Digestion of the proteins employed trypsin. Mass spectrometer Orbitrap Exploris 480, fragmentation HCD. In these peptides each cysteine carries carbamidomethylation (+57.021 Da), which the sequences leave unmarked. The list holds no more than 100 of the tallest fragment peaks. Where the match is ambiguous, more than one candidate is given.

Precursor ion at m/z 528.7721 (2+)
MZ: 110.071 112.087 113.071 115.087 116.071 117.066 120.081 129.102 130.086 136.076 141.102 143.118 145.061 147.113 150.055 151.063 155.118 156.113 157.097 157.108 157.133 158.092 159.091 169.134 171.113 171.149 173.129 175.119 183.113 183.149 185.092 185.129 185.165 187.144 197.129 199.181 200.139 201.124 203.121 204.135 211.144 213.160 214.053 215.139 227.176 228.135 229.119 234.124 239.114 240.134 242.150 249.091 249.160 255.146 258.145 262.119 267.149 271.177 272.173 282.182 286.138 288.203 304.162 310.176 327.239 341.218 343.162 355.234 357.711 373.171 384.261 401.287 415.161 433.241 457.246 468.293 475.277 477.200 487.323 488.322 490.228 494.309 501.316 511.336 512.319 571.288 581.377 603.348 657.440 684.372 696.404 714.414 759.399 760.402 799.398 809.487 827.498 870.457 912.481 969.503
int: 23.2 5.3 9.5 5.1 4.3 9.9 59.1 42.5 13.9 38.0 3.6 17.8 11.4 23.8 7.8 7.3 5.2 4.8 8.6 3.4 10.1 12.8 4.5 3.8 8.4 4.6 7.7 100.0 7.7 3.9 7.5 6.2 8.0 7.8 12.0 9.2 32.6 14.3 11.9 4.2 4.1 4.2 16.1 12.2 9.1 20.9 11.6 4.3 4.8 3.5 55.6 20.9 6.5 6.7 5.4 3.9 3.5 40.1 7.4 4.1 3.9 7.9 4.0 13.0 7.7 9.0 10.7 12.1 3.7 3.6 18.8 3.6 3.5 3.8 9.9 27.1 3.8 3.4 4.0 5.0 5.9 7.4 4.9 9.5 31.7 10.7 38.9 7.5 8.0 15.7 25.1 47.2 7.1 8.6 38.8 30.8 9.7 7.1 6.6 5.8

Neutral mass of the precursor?
Mass (neutral) 1055.530 Da, computed as (m/z − 1.00728) × 2.

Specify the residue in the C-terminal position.
K (lysine).

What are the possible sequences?
SGLDLNFYK
Confidence: 0.99

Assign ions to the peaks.
* 120.081 = Imm-F
* 129.102 = y1-18
* 799.398 = y6
* 136.076 = Imm-Y
* 147.113 = y1
* 684.372 = y5
* 130.086 = y1-17
* 310.176 = y2
* 145.061 = b2
* 571.288 = y4
* 343.162 = internal-DLN
* 117.066 = a2
* 457.246 = y3
* 912.481 = y7
* 490.228 = internal-DLNF
* 969.503 = y8
* 258.145 = b3
* 286.138 = internal-GLD
* 373.171 = b4
* 240.134 = b3-18